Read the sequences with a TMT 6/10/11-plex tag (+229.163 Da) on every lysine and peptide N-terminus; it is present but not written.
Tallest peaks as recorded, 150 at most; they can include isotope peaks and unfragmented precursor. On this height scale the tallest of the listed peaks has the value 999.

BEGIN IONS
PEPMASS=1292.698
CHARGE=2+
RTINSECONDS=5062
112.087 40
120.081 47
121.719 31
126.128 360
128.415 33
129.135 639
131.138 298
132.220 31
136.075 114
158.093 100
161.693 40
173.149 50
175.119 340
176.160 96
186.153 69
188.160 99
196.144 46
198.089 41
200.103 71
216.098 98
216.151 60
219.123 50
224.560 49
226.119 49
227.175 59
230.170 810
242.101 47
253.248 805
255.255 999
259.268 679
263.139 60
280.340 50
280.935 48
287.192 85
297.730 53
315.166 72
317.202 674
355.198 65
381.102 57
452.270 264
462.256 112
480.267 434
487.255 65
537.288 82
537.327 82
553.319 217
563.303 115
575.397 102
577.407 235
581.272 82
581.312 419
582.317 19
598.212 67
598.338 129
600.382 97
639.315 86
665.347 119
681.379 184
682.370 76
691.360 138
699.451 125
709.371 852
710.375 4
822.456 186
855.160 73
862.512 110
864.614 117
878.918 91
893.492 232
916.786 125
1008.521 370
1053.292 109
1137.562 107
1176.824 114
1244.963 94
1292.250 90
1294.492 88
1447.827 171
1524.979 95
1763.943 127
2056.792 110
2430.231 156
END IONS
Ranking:
* SYTQLADETGLTNVYVAQLLR [confident, 99%]
Modifications: only the fixed ones
Bonds covered: 12 of 20
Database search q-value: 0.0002
Protein: Cyanate hydratase (CYN, A0A9D4W7E6)
Location: 22-42
Species: Pisum sativum
Measured neutral mass: 2583.381 Da
Assignments: 175.12: y1 +R, 600.38: y5, 699.45: y6 +V, 862.51: y7 +Y, 1447.83: y13, 317.20: b1 +S, 480.27: b2 +Y, 581.31: b3 +T, 709.37: b4 +Q, 822.46: b5 +L, 893.49: b6 +A, 1008.52: b7 +D, 1137.56: b8 +E, 158.09: y1-NH3, 462.26: b2-H2O, 563.30: b3-H2O, 691.36: b4-H2O, 452.27: a2, 553.32: a3, 681.38: a4, 198.09: TN-H2O internal, 200.10: AQ internal, 216.10: TN internal, 227.18: LL internal, 263.14: VY internal, 315.17: TNV internal, 112.09: imm. R-NH3, 136.08: imm. Y, 230.17: tag ion, 126.13: tag reporter, 129.14: tag reporter, 131.14: tag reporter, 582.32: b3 M+1, 710.38: b4 M+1

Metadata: The sample derives from Lathyrus oleraceus subsp. oleraceus. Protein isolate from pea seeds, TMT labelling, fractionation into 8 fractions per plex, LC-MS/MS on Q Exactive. Sample conditions: material: seed protein isolate. The digest was prepared with trypsin. Mass spectrometer used: Q Exactive.